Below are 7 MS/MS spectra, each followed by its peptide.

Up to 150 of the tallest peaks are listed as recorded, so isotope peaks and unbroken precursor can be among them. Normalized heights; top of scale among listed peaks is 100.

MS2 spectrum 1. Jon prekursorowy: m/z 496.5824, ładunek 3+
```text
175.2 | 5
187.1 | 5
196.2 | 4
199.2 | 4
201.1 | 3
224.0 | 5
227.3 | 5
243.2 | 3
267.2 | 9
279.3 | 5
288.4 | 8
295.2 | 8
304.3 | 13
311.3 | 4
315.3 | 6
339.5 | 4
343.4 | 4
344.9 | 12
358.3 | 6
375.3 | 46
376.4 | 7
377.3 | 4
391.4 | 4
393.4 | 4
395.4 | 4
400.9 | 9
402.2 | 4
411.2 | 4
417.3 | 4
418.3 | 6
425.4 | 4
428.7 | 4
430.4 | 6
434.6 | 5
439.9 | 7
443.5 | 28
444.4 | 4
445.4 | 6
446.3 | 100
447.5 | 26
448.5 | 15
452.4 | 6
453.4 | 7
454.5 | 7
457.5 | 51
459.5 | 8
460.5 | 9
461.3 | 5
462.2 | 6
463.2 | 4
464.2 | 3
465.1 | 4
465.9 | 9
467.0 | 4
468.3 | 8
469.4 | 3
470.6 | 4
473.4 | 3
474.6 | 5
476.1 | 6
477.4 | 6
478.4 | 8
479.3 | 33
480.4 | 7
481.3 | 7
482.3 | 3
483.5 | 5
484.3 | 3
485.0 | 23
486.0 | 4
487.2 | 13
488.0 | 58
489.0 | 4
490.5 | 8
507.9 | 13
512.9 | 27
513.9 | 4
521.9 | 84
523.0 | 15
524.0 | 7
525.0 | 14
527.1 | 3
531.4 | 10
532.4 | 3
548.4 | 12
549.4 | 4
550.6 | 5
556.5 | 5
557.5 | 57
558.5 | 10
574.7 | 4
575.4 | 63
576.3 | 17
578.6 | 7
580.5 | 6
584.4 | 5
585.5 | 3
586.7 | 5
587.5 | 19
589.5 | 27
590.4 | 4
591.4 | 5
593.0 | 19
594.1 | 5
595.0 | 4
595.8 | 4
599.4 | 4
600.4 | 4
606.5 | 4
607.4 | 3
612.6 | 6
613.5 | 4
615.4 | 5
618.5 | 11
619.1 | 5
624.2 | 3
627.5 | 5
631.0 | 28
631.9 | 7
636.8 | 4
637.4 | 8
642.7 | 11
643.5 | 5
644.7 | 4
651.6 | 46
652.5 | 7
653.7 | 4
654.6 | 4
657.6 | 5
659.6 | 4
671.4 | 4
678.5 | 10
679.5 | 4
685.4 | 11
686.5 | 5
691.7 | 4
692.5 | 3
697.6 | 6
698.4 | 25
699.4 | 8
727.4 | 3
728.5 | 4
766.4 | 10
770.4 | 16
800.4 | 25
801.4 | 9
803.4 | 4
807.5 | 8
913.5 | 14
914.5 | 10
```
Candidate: DAQKLEDLEAAER [almost certain]
Peaks accounted for:
ion	m/z
y1	175.2
y2	304.3
y3	375.3
y4	446.3
y5	575.4
y5^2	288.4
y6^2	344.9
y7	803.4
y10^2	587.5
y11^2	651.6
b3	315.3
b5	556.5
b6	685.4
b7	800.4
b7^2	400.9
b8	913.5
b8^2	457.5
b9^2	521.9
b10^2	557.5
b11^2	593.0
b9-18^2	512.9
b10-18^2	548.4
y3 M+1	376.4
y4 M+1	447.5
y5 M+1	576.3
b6 M+1	686.5
b7 M+1	801.4
b8 M+1	914.5

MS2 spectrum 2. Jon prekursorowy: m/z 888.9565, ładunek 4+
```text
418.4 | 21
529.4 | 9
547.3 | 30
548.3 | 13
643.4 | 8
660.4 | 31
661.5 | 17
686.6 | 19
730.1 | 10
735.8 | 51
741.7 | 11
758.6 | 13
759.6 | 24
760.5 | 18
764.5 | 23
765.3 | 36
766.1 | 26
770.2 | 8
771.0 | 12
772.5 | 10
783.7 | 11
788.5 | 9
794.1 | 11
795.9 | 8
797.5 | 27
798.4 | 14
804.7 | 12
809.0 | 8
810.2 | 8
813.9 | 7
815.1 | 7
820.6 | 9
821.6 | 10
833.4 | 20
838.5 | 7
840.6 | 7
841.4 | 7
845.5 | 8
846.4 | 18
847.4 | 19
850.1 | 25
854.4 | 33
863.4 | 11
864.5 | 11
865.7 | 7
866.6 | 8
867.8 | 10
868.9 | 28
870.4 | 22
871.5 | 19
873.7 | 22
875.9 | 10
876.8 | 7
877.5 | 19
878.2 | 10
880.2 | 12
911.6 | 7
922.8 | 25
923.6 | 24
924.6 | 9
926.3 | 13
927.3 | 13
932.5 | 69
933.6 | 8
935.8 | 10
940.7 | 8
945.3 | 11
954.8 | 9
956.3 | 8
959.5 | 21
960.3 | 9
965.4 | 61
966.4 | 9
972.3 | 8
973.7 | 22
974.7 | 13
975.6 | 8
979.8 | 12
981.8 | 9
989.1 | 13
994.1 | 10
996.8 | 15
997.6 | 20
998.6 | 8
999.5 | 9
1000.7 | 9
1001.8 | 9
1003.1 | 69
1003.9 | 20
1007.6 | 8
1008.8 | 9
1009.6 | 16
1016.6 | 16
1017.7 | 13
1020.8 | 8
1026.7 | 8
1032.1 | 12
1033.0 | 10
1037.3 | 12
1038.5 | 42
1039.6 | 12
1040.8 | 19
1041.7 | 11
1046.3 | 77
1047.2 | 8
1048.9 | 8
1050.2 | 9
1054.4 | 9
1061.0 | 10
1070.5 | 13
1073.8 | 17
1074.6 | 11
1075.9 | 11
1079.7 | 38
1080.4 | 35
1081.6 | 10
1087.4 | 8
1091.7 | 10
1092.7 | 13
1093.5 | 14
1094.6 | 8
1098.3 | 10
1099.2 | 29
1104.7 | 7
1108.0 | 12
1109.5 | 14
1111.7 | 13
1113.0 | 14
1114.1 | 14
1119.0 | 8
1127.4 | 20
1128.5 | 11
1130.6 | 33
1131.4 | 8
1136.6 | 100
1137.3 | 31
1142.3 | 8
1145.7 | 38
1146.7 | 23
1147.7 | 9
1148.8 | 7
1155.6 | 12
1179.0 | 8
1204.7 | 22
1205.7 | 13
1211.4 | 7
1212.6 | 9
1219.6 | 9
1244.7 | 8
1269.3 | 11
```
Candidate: GPVKTDTVLPIHAEAPAFTEM(+15.99)SVEQEVLETGIK [almost certain]
Peaks accounted for:
ion	m/z
y4	418.4
y5	547.3
y6	660.4
y7	759.6
y9	1016.6
y10	1145.7
y11	1244.7
b9	911.6
b16^2	813.9
b19^2	973.7
b20^2	1038.5
b21^2	1111.7
b23^2	1204.7
b24^2	1269.3
b26^3	932.5
b27^3	965.4
b28^3	1003.1
b29^3	1046.3
b30^3	1079.7
b32^3	1136.6
y6-17	643.4
b11-17	1104.7
y5 M+1	548.3
y6 M+1	661.5
y9 M+1	1017.7
y10 M+1	1146.7

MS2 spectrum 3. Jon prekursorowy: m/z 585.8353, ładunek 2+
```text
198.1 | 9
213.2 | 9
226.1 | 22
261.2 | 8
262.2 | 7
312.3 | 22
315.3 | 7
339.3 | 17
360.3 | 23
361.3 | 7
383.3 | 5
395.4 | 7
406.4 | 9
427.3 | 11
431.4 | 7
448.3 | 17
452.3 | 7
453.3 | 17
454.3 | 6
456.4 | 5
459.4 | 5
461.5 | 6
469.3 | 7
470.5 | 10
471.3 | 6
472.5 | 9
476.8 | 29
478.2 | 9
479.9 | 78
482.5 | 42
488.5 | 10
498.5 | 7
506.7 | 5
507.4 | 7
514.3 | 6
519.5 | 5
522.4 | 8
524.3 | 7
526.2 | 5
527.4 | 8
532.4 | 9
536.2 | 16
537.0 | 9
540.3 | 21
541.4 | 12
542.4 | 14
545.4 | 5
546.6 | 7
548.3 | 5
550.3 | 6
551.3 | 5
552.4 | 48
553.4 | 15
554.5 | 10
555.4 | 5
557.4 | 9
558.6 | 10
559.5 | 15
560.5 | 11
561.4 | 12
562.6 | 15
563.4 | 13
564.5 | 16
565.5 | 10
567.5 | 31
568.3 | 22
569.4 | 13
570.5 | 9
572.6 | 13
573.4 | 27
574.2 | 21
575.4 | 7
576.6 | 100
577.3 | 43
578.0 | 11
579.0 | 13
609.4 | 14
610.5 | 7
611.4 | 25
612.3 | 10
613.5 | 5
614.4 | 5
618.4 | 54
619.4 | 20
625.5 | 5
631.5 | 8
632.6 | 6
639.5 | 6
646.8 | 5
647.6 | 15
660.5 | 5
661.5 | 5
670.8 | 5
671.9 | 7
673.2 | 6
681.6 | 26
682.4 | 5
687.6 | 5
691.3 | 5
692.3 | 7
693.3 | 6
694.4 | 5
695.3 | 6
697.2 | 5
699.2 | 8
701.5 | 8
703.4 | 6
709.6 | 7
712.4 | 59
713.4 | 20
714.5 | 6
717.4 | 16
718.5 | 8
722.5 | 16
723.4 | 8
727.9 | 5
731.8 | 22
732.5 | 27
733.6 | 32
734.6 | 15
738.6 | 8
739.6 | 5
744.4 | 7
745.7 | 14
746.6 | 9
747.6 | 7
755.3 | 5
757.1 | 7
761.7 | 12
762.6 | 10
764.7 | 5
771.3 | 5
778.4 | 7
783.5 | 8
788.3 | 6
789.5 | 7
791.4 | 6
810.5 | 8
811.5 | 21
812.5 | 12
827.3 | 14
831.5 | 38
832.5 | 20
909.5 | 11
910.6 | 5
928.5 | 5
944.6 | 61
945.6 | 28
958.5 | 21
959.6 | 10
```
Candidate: VLFVTAIDHR [almost certain]
Peaks accounted for:
ion	m/z
y2	312.3
y3	427.3
y4	540.3
y5	611.4
y6	712.4
y7	811.5
y7^2	406.4
y8	958.5
y8^2	479.9
b2	213.2
b3	360.3
b4	459.4
b6	631.5
b7	744.4
y4-18	522.4
y6-17	695.3
b5-18	542.4
a4	431.4
precursor-18^2	576.6
b3 M+1	361.3
y5 M+1	612.3
y6 M+1	713.4
y7 M+1	812.5
y8 M+1	959.6

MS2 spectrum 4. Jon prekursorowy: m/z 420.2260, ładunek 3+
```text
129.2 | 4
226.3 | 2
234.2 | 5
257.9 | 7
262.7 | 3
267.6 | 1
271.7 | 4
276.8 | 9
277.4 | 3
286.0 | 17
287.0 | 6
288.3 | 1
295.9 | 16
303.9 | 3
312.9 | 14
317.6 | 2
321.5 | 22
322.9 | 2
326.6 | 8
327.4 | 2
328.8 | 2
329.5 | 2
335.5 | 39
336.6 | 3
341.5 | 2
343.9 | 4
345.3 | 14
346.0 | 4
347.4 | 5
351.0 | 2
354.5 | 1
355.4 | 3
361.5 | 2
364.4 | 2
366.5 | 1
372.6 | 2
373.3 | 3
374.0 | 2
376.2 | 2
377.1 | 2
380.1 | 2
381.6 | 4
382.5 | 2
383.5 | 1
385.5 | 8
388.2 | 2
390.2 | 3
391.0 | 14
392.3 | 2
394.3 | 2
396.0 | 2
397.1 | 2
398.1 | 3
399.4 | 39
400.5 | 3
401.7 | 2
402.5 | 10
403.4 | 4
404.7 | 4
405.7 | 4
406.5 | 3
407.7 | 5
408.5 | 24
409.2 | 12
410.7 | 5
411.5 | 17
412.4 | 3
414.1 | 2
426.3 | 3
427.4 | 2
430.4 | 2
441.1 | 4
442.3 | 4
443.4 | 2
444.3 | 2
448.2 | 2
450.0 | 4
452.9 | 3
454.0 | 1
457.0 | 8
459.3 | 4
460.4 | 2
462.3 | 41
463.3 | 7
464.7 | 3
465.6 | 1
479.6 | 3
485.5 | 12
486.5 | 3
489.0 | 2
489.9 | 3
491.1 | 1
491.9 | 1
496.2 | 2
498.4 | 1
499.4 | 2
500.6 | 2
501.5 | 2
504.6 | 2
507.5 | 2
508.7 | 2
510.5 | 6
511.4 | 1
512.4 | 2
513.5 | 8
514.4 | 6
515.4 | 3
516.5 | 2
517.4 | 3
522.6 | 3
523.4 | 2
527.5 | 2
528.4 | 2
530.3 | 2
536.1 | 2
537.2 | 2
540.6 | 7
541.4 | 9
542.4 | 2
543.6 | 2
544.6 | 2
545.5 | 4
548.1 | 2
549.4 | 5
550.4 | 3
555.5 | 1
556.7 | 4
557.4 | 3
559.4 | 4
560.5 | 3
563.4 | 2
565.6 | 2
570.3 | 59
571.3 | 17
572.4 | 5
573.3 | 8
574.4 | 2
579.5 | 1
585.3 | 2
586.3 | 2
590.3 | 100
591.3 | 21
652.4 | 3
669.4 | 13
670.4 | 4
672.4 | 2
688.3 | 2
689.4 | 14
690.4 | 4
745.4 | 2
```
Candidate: KPESQVQDLSK [almost certain]
Peaks accounted for:
ion	m/z
y2	234.2
y4	462.3
y5	590.3
y5^2	295.9
y6	689.4
y6^2	345.3
y7^2	409.2
b2	226.3
b5	570.3
b5^2	286.0
b6	669.4
b6^2	335.5
b7^2	399.4
b9^2	513.5
y5-17	573.3
b5-18^2	276.8
y4 M+1	463.3
b5 M+1	571.3
y5-17 M+1	574.4
y5 M+1	591.3
b6 M+1	670.4
y6 M+1	690.4

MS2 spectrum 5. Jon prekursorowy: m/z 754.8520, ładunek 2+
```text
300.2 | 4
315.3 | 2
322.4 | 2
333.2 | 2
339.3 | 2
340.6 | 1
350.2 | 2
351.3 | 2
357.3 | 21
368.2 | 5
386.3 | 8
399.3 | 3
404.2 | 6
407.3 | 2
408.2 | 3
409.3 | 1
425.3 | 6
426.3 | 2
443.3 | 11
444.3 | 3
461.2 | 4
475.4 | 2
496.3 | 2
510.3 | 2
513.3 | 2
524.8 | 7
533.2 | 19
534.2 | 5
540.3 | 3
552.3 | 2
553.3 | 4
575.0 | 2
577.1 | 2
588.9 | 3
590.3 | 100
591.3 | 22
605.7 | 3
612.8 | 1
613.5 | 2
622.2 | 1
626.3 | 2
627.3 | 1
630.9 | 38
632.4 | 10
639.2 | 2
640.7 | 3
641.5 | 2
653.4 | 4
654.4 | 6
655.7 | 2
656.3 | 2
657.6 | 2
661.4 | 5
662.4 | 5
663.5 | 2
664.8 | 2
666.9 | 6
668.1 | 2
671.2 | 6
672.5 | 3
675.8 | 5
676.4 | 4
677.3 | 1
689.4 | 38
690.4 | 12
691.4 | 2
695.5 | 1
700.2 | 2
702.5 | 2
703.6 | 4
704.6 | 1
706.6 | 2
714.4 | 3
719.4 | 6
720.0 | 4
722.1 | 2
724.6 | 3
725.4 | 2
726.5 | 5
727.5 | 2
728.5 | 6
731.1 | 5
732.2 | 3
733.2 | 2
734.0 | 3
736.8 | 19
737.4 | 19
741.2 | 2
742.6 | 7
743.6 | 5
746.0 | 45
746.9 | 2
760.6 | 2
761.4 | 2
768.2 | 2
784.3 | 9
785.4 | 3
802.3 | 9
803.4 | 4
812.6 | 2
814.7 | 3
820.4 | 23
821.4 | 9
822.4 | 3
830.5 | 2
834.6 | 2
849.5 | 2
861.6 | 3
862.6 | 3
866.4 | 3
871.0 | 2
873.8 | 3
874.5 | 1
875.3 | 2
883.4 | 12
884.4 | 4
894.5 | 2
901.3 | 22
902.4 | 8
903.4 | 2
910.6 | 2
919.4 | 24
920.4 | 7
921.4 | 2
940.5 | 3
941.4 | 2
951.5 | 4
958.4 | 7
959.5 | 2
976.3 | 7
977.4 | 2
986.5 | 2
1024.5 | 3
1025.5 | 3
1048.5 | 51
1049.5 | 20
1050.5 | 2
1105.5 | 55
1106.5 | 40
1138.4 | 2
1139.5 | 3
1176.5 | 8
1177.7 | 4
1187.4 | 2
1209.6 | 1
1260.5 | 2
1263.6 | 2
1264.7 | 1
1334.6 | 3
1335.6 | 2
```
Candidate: TGSSAGPMMVGPNFR [almost certain]
Peaks accounted for:
ion	m/z
y4	533.2
y5	590.3
y6	689.4
y7	820.4
y8	951.5
y9	1048.5
y10	1105.5
y11	1176.5
y12^2	632.4
b4	333.2
b5	404.2
b6	461.2
b10	919.4
b14	1334.6
b5-18	386.3
b6-18	443.3
b7-18	540.3
b8-18	671.2
b9-18	802.3
b10-18	901.3
b11-18	958.4
precursor-18^2	746.0
b6-18 M+1	444.3
y4 M+1	534.2
y5 M+1	591.3
y6 M+1	690.4
y7 M+1	821.4
b10-18 M+1	902.4
b10 M+1	920.4
b11-18 M+1	959.5
y9 M+1	1049.5
y10 M+1	1106.5
y11 M+1	1177.7
b14 M+1	1335.6

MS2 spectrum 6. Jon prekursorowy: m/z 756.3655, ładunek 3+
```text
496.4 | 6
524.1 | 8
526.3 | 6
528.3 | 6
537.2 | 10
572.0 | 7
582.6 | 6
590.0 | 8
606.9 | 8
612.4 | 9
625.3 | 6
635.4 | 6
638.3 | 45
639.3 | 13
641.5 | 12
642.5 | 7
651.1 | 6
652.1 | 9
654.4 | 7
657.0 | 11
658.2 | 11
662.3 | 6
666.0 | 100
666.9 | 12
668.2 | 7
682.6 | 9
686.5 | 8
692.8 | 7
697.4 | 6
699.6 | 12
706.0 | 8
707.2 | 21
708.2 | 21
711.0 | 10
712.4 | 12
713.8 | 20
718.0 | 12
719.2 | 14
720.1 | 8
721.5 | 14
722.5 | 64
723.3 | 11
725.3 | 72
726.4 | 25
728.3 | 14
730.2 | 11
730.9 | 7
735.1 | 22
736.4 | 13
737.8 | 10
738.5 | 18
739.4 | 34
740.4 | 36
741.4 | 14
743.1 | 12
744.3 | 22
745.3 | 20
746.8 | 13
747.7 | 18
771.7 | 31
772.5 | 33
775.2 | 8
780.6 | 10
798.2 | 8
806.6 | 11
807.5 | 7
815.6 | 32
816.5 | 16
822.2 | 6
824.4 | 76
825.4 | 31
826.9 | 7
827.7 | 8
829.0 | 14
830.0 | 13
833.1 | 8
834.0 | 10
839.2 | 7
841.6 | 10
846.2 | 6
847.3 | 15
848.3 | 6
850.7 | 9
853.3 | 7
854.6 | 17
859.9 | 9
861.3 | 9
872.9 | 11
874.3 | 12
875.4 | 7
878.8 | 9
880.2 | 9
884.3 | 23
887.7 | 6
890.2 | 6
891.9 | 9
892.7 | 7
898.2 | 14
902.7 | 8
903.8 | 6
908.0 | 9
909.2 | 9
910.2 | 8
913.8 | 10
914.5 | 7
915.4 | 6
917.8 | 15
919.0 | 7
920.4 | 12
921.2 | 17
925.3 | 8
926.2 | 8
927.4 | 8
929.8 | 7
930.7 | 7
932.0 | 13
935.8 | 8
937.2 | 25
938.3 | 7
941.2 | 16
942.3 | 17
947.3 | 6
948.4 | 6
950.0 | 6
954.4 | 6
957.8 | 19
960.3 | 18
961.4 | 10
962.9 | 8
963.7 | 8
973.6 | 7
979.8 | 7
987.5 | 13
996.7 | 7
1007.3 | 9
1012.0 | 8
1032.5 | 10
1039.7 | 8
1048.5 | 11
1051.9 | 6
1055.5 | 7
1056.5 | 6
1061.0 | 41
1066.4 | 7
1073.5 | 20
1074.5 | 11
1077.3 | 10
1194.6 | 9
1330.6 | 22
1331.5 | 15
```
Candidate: VSATC(+57.02)AEQLLQEIVSNDDFK [highly likely]
Peaks accounted for:
ion	m/z
y4	524.1
y5	638.3
y6	725.3
y7	824.4
y9	1066.4
y10	1194.6
y11^2	654.4
y12^2	711.0
b8	847.3
b10	1073.5
b12	1330.6
b12^2	666.0
b13^2	722.5
b14^2	771.7
b15^2	815.6
b18^2	987.5
b19^2	1061.0
y9-18	1048.5
y5 M+1	639.3
y6 M+1	726.4
y7 M+1	825.4
b8 M+1	848.3
b10 M+1	1074.5
b12 M+1	1331.5

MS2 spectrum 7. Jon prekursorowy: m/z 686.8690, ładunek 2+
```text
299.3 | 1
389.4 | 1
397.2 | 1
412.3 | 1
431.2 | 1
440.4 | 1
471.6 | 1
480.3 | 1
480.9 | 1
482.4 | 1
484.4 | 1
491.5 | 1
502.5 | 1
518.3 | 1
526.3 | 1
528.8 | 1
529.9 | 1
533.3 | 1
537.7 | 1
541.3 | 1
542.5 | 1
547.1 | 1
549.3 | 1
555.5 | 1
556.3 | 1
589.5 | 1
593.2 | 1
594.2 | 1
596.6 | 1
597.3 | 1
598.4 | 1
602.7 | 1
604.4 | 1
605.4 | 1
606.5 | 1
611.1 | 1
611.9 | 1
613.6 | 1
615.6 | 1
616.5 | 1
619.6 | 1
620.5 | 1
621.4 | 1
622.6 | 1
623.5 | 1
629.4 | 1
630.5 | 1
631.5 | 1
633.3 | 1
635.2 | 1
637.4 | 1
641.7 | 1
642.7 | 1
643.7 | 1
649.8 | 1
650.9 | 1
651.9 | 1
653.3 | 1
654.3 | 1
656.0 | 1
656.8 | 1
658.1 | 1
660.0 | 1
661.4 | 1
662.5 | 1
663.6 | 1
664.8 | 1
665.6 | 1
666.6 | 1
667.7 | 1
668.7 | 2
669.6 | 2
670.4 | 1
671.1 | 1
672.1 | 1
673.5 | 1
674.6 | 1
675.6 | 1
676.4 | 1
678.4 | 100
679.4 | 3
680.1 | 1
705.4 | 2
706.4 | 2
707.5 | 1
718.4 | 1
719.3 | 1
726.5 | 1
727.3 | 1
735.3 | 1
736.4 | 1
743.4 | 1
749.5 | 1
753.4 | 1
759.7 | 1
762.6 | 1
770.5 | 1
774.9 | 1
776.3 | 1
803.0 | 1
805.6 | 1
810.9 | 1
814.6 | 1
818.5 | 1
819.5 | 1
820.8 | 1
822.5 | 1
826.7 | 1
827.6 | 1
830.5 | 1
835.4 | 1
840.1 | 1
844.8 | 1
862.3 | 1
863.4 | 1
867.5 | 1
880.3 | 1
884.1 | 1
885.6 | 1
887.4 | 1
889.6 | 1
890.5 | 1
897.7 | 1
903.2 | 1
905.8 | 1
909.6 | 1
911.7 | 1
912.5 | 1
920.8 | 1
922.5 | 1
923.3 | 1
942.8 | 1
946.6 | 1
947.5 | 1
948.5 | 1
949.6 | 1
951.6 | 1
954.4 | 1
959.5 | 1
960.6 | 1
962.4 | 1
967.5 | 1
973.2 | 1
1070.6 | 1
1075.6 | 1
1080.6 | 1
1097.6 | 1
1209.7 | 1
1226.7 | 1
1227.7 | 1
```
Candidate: QGLDEAEKILEK [highly likely]
Peaks accounted for: no ion series assigned

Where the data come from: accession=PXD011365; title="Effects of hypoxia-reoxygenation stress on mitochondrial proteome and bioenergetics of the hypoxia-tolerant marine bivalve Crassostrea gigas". Sampled organism(s): Magallana gigas. Sample conditions: material: gill mitochondria; extract: phosphoprotein-enriched mitochondrial proteins. The digestion used trypsin. The fragment scans are low resolution (about ±0.5 m/z).